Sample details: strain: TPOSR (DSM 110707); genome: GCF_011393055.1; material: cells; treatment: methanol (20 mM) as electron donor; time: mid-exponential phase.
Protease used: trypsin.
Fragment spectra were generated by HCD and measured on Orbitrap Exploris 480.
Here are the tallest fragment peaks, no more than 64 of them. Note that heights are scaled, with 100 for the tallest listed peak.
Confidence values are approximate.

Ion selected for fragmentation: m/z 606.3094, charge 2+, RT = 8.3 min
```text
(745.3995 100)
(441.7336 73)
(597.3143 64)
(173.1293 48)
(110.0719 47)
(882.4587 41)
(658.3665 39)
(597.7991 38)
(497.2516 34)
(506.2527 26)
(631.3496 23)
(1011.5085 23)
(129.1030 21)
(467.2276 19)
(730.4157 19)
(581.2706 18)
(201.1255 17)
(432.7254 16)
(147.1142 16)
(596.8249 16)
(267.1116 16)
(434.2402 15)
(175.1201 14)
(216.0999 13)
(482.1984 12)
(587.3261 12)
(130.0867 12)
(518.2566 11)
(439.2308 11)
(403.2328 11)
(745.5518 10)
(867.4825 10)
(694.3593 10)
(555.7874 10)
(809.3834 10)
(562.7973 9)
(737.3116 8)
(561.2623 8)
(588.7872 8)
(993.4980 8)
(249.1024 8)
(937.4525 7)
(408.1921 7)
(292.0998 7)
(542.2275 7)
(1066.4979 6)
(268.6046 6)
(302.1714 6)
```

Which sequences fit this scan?
TNEHVIDGAQK 99%

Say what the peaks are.
147.1142 = y1, 403.2328 = y4, 518.2566 = y5, 631.3496 = y6, 730.4157 = y7, 867.4825 = y8, 434.2402 = y8^2+, 555.7874 = y10^2+, 216.0999 = b2, 482.1984 = b4, 581.2706 = b5, 694.3593 = b6, 809.3834 = b7, 937.4525 = b9, 129.1030 = y1-H2O, 130.0867 = y1-NH3, 597.3143 = precursor-H2O^2+, 597.7991 = precursor-NH3^2+, 110.0719 = immonium H

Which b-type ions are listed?
b2, b4, b5, b6, b7 and b9.